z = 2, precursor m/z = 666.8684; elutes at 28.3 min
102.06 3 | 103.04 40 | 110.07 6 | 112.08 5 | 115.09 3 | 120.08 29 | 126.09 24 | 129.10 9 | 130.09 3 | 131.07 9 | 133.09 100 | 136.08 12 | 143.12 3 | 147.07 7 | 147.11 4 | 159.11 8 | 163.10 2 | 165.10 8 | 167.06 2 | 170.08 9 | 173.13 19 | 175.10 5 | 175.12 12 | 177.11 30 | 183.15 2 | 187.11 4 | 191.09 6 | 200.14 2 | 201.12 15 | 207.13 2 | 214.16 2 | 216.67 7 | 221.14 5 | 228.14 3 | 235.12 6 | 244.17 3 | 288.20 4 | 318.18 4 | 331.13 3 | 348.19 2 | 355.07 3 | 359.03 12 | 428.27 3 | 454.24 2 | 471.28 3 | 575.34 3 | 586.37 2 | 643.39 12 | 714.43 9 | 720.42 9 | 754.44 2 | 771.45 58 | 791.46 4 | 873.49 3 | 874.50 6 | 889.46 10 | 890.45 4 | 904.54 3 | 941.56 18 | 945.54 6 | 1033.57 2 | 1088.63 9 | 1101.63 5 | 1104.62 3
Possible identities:
- SLFK(mal)GAGANILR (prob. 99%)
Modifications: malonylation on K4; Elemental formula: C59H97N17O18; Calculated mass: 1331.7197 Da; Matched intensity: 27%; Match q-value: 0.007; Observed mass: 1331.722 Da; Residues the ladder does not order: S1-L2, A8-I10
Fragment assignments: 771.45 (y_8) | 120.08 (F immonium) | 173.13 (a_2) | 201.12 (b_2) | 643.39 (y_6) | 175.12 (y_1) | 714.43 (y_7) | 288.20 (y_2) | 586.37 (y_5) | 348.19 (b_3)

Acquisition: The sample was prepared from Zea mays. Conditions of this sample: strain: Qingnong-11; material: young leaves; time: four-leaf stage; setting: greenhouse, 25 °C; extract: anti-malonyllysine antibody enrichment of tryptic peptides. The proteins underwent trypsin digestion. Precursors were fragmented using HCD; instrument: Q Exactive Plus.